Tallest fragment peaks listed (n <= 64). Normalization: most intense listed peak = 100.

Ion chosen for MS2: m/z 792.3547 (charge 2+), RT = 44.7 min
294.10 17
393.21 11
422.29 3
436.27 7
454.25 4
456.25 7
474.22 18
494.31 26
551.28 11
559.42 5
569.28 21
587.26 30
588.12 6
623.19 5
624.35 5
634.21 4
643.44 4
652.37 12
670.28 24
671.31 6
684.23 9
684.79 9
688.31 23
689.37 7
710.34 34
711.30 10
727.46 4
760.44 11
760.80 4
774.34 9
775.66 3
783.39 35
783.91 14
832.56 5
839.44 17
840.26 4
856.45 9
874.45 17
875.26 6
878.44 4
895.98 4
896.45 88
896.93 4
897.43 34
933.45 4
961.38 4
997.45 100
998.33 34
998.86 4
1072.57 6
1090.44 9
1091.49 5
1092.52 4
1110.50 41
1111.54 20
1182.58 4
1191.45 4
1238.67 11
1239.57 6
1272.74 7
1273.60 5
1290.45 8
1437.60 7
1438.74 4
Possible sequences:
1. TDEGALTGESETVM(+15.99)K | firm
Modified residues: oxidation on M14; Formula: C63H106N16O29S; Monoisotopic mass: 1582.7032 Da; Precursor mass error: -5.3 ppm; Share of listed intensity explained: 80%; Bonds covered: 12 of 14; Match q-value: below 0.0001; Protein match: P-type Ca(2+) transporter (AB1Y20_021595, A0AB34JMQ3); Position in protein: 220-234; Protein's organism: Prymnesium parvum; Observed mass: 1582.695 Da
Fragment annotation: 294.10 = y2, 393.21 = y3, 456.25 = b5-H2O, 474.22 = b5, 494.31 = y4, 559.42 = a6, 569.28 = b6-H2O, 587.26 = b6, 588.12 = b6 isotope, 623.19 = y5, 670.28 = b7-H2O, 684.79 = y13^2, 688.31 = b7, 689.37 = b7 isotope, 710.34 = y6, 711.30 = y6 isotope, 727.46 = b8-H2O, 783.39 = precursor-H2O^2, 839.44 = y7, 840.26 = y7 isotope, 856.45 = b9-H2O, 874.45 = b9, 875.26 = b9 isotope, 878.44 = y8-H2O, 896.45 = y8, 933.45 = a10, 961.38 = b10, 997.45 = y9, 998.33 = y9 isotope, 1072.57 = b11-H2O, 1090.44 = b11, 1091.49 = b11 isotope, 1110.50 = y10, 1111.54 = y10 isotope, 1191.45 = b12, 1238.67 = y12, 1239.57 = y12 isotope, 1290.45 = b13, 1437.60 = b14, 1438.74 = b14 isotope

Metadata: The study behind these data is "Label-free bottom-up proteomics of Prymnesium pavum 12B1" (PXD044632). Derived from Prymnesium parvum. Recorded for this sample: strain: 12B1; material: lyophilized cell pellet; extract: tryptic peptides (urea/SDS lysate). Proteolysis: trypsin. Acquisition details: instrument Orbitrap Fusion, fragmentation CID. Fragment m/z values are accurate only to about 0.5.